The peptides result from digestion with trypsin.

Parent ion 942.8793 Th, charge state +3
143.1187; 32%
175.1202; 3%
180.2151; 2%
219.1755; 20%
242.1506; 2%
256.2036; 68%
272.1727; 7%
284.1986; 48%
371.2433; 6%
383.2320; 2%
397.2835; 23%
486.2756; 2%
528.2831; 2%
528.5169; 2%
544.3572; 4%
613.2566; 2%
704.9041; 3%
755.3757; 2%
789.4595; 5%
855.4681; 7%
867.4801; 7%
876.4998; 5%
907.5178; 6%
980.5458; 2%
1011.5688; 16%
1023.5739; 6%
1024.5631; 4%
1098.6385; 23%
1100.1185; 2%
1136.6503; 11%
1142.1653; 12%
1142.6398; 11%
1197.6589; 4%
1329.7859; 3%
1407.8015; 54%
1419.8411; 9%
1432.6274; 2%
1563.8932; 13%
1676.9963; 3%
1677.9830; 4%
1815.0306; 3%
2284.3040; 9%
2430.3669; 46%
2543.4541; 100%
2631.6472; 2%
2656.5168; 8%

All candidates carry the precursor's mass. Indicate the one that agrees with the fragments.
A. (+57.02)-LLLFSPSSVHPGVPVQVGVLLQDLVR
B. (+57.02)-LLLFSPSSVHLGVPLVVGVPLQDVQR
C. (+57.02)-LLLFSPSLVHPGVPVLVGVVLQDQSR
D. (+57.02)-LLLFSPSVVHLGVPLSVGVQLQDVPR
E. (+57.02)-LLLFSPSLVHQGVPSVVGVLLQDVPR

D fits best.

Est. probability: 0.85
Peak identities: a1 143.1187, y1 175.1202, internal QL 242.1506, a2 256.2036, y2 272.1727, b2 284.1986, y3 371.2433, internal PSVV 383.2320, b3 397.2835, y4 486.2756, b4 544.3572, y7 855.4681, y17 2+ 907.5178, y9 1011.5688, y21 2+ 1098.6385, y22 2+ 1142.1653, y11 1197.6589, y13 1407.8015, b13 1419.8411, y15 1563.8932, y16 1676.9963, y23 2430.3669, y24 2543.4541, y25 2656.5168